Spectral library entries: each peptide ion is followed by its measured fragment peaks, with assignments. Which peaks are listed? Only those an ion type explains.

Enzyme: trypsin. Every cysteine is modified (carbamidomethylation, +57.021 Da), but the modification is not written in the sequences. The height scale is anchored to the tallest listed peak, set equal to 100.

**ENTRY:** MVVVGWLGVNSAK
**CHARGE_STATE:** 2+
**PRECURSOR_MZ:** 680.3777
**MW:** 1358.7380
86.095 (82) [imm. L/I] 129.102 (36) [y1-H2O] 231.112 (75) [b2] 330.184 (73) [b3] 575.314 (100) [y6] 688.402 (100) [y7]
874.468 (27) [y8] 931.489 (54) [y9] 1030.580 (91) [y10]
$$$$
Conf.: high, 99%

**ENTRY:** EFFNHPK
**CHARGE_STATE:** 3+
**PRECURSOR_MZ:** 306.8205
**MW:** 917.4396
70.066 (4) [imm. P] 84.045 (15) [imm. E-H2O] 84.082 (10) [imm. K-NH3] 102.056 (2) [a1] 110.072 (10) [imm. H] 120.081 (100) [imm. F]
129.103 (6) [y1-H2O] 130.087 (3) [y1-NH3] 147.113 (6) [y1] 191.116 (1) [y3 2+] 226.155 (4) [y2-H2O] 235.120 (2) [int(HP)]
239.624 (2) [y4-NH3 2+] 244.166 (20) [y2] 248.137 (5) [y4 2+] 249.124 (2) [a2] 252.109 (7) [int(NH)] 259.109 (1) [b2-H2O]
313.157 (3) [y5-NH3 2+] 321.672 (10) [y5 2+] 363.215 (1) [y3-H2O] 381.226 (4) [y3] 399.179 (4) [int(FNH)] 478.243 (3) [y4-NH3]
495.268 (9) [y4]
$$$$
Conf.: high, 99%

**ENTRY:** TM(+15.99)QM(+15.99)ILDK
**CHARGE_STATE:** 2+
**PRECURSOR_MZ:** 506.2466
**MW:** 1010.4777
74.061 (7) [a1] 84.045 (6) [imm. Q-NH3] 84.082 (17) [imm. K-NH3] 86.097 (100) [imm. L/I] 129.103 (20) [y1-H2O] 130.086 (17) [y1-NH3]
147.113 (31) [y1] 185.092 (6) [b2-CH4SO] 249.092 (13) [b2] 262.141 (15) [y2] 375.224 (8) [y3] 474.247 (17) [prec-CH4SO 2+]
488.311 (4) [y4] 746.373 (4) [y6-NH3] 763.404 (6) [y6]
$$$$
Conf.: high, 99%